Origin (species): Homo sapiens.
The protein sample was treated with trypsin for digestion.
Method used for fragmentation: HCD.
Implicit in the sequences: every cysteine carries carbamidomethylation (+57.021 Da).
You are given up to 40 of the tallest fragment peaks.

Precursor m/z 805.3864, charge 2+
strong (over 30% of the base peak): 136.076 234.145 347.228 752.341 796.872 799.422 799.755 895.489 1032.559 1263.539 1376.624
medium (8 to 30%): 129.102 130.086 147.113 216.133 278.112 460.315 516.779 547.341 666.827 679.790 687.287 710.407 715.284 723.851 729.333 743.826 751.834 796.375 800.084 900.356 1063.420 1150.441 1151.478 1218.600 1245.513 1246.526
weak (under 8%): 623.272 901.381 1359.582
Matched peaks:
234.145	y2
796.872	prec-NH3++
1032.559	y9
895.489	y8
1263.539	b11
1376.624	b12
347.228	y3
136.076	imm. Y
147.113	y1
129.102	y1-H2O
1218.600	y11
723.851	y13++
900.356	b8
715.284	b6
1150.441	b10
278.112	b2
1246.526	b11-NH3
796.375	prec-H2O++
710.407	y6
216.133	y2-H2O
547.341	y5
1245.513	b11-H2O
1063.420	b9
666.827	y12++
130.086	y1-NH3
516.779	y9++
460.315	y4
687.287	a6
1359.582	b12-NH3
623.272	b11-H2O++
Proposed peptides:
#1 YNNGEHGQYSLLSK (0.99)
Theoretical neutral mass: 1608.7532 Da; Precursor mass error: +3.1 ppm; Bond coverage: 11 of 13; Protein: Zinc finger protein 639 (ZNF639, Q9UID6); Location: 351-364; Stretches of unproven order: G4-E5, G7-Q8